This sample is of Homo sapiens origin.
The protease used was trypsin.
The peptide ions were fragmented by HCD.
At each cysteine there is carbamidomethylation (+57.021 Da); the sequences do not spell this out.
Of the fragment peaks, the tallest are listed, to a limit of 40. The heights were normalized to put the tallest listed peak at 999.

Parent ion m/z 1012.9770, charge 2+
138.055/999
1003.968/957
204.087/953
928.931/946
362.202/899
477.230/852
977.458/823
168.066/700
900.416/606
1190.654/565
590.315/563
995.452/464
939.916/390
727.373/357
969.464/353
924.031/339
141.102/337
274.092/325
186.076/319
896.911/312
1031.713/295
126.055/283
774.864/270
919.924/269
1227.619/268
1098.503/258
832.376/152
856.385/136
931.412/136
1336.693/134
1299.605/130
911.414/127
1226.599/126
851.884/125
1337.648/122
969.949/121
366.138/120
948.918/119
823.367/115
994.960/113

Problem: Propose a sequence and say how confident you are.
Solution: APGPSTCQKENQHLDSQK (almost certain, 99%)

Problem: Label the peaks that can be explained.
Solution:
a2	141.102
y3	362.202
y4	477.230
y5	590.315
y6	727.373
b14++	774.864
b15-H2O++	823.367
b15++	832.376
y14++	851.884
y15++	900.416
y16-H2O++	919.924
y16++	928.931
b17-NH3++	931.412
b17++	939.916
y8	969.464
y17++	977.458
p-H2O++	1003.968
y9	1098.503
y10	1226.599
y11-NH3	1337.648